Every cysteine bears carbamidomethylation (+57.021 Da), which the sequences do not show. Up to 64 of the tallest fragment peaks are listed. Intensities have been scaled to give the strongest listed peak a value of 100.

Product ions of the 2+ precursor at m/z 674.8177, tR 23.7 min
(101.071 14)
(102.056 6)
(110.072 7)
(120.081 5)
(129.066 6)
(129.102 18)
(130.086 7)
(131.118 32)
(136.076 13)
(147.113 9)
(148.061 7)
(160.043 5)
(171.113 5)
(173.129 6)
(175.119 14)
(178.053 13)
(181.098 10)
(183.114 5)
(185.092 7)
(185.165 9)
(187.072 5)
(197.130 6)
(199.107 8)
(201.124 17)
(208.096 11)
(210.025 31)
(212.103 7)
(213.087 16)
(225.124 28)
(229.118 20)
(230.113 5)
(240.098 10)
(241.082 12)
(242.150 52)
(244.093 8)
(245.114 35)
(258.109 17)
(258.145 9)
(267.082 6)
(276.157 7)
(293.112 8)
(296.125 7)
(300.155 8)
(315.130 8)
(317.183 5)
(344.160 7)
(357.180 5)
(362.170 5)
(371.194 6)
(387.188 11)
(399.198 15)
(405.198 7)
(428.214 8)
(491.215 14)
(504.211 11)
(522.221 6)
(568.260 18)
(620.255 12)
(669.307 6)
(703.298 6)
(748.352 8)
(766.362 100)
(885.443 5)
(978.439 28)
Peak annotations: 147.113 is y1 +K, 276.157 is y2 +E, 405.198 is y3 +E, 568.260 is y4 +Y, 669.307 is y5 +T, 766.362 is y6 +P, 978.439 is y8 +PD, 242.150 is b2 +IQ, 371.194 is b3 +E, 129.102 is y1-H2O, 130.086 is y1-NH3, 258.145 is y2-H2O, 387.188 is y3-H2O, 748.352 is y6-H2O, 225.124 is b2-NH3, 344.160 is internal-PTY-H2O, 362.170 is internal-PTY, 491.215 is internal-PTYE, 620.255 is internal-PTYEE, 703.298 is internal-PDPTYE, 101.071 is imm. Q, 102.056 is imm. E, 136.076 is imm. Y
Candidate sequences:
  IQEPDPTYEEK (confidence 99%)
Modifications: none
Formula: C59H89N13O23
Monoisotopic mass: 1347.6194 Da
Precursor mass error: +1.1 ppm
Organism: Mus musculus
Measured neutral mass: 1347.621 Da
Specificity: one end was not made by the enzyme

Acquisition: The sample analysed here came from Mus musculus. Proteolysis was carried out with trypsin. MS instrument: Q Exactive HF.